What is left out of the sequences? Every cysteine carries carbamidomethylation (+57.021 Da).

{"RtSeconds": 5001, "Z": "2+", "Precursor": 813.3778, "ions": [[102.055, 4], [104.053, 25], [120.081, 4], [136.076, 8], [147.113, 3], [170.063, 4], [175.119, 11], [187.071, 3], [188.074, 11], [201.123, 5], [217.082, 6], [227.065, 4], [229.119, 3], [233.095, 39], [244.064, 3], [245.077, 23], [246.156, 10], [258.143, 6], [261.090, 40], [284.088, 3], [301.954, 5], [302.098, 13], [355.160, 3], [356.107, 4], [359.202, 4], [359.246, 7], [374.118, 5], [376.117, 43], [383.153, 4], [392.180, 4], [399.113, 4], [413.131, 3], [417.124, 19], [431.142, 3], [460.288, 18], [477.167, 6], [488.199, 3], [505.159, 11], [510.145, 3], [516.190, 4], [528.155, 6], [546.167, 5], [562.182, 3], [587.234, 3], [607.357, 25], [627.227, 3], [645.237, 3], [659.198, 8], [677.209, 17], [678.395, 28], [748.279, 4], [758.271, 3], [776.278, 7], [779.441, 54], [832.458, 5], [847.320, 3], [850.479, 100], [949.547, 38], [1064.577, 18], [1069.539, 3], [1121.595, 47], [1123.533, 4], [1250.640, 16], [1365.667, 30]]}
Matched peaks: Imm-E = 102.055 | Imm-M = 104.053 | Imm-F = 120.081 | y1 = 175.119 | internal-EG = 187.071 | internal-ED-CO = 217.082 | internal-ED-H2O = 227.065 | a2 = 233.095 | internal-ED = 245.077 | y2 = 246.156 | b2 = 261.090 | internal-DEG-H2O = 284.088 | internal-DEG = 302.098 | internal-EDE-H2O = 356.107 | internal-EDE = 374.118 | b3 = 376.117 | internal-DEGD = 417.124 | internal-EDEG = 431.142 | y4 = 460.288 | a4 = 477.167 | b4 = 505.159 | b5 = 562.182 | y5 = 607.357 | b6-H2O = 659.198 | b6 = 677.209 | y6 = 678.395 | a7 = 748.279 | b7-H2O = 758.271 | b7 = 776.278 | y7 = 779.441 | b8 = 847.320 | y8 = 850.479 | y9 = 949.547 | y10 = 1064.577 | y11 = 1121.595 | y12 = 1250.640 | y13 = 1365.667
Likeliest peptide: MEDEGDVATAFTLAR
Assignment confidence: 0.99
Other candidates: none
Monoisotopic mass: 1624.7403 Da
Precursor mass error: +0.5 ppm
Share of listed intensity explained: 85%
Cleavages seen: 12 of 14
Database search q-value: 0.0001
Precursor neutral mass: 1624.741 Da
Order not fixed by the main ion series: M1-E2, T12-L13

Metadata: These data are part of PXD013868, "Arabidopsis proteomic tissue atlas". The sample analysed here came from Arabidopsis thaliana. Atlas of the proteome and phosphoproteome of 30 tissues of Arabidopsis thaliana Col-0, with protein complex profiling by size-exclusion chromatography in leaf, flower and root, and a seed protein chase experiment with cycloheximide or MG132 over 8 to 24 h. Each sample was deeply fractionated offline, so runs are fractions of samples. Sample details: strain: Columbia-0; genotype: wild type. Digestion protease: trypsin. Note that the data were acquired on Q Exactive HF with HCD fragmentation.